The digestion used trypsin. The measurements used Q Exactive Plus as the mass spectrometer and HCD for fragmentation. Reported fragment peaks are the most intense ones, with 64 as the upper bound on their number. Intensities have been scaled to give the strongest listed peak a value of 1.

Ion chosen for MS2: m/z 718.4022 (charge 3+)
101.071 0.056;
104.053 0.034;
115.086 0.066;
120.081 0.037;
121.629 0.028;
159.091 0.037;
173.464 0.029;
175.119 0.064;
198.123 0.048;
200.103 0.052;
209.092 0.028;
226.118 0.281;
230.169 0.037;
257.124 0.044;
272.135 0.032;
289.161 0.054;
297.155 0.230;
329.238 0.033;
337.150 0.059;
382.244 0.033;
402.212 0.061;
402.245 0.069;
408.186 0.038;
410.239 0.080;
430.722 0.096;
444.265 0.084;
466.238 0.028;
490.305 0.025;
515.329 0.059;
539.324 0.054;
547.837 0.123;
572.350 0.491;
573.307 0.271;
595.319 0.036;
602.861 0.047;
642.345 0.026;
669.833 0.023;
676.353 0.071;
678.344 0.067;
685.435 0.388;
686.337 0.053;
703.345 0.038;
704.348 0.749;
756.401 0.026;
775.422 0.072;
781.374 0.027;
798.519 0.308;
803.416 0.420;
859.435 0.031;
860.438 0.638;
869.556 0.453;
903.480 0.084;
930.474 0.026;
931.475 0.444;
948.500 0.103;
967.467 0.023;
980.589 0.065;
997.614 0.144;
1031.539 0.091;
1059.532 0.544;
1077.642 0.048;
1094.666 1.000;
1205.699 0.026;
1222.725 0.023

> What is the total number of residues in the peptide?
The peptide has 18 residues.

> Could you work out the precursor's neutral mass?
The m/z less the proton mass (1.00728), all multiplied by 3, is 2152.185 Da.

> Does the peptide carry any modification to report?
Yes. Mods: a TMT 6/10/11-plex tag on the N-terminus.

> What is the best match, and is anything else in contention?
[+229.1629]-VDEMVGAQPQALLGLLNR (99%)

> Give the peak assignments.
101.071 → immonium Q
104.053 → immonium M
175.119 → y1
198.123 → internal QP-CO
200.103 → internal AQ
226.118 → internal QP
230.169 → tag ion
257.124 → internal GAQ
272.135 → y2-NH3
289.161 → y2
297.155 → internal AQP
329.238 → b1
402.245 → y3
410.239 → internal PQAL
444.265 → b2
515.329 → y4
539.324 → y10-NH3++
547.837 → y10++
572.350 → y5
573.307 → b3
676.353 → a4
685.435 → y6
686.337 → b4-H2O
704.348 → b4
775.422 → a5
798.519 → y7
803.416 → b5
860.438 → b6
869.556 → y8
903.480 → a7
931.475 → b7
980.589 → y9-NH3
997.614 → y9
1031.539 → a8
1059.532 → b8
1077.642 → y10-NH3
1094.666 → y10
1205.699 → y11-NH3
1222.725 → y11

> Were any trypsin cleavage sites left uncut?
Missed cleavages: none.